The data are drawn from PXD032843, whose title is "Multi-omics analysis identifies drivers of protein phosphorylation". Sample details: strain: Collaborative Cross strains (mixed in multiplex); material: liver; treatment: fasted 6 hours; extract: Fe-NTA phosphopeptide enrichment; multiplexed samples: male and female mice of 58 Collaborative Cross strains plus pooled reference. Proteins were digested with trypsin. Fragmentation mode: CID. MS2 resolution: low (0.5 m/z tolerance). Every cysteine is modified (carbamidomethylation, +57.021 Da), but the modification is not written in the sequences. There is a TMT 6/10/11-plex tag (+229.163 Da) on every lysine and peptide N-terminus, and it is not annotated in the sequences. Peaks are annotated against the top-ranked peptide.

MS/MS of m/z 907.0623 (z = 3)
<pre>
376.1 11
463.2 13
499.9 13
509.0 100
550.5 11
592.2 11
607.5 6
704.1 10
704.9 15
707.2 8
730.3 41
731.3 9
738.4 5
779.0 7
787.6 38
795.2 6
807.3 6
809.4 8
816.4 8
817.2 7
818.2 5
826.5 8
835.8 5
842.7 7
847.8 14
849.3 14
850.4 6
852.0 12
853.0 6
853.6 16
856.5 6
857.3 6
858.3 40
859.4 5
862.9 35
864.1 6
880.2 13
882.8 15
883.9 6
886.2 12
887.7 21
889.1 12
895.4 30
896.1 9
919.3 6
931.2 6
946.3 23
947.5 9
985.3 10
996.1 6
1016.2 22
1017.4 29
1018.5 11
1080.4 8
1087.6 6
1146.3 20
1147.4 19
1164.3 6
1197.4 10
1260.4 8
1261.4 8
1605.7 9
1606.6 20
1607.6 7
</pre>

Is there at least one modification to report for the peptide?
Yes. Modification list: oxidation on M11 and phosphorylation on T13.

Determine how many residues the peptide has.
It has 20 residues.

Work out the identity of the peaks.
y1 376.1
y2 463.2
y7(2+) or b8(2+) 509.0
y3 592.2
b11(2+) 704.1
y4 707.2
b5 or y10(2+) 730.3
y11-98(2+) 738.4
y11(2+) 787.6
y12-18(2+) 842.7
y13(2+) 887.7
y6 919.3
b7 946.3
b7+i 947.5
y7 1016.2
b8 1017.4
b8+i 1018.5
b9 1146.3
y8 1197.4
b10 1260.4

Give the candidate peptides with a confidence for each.
* GNSELSEAENM[Oxidation]DT[Phospho]PPDDESK, probability 99%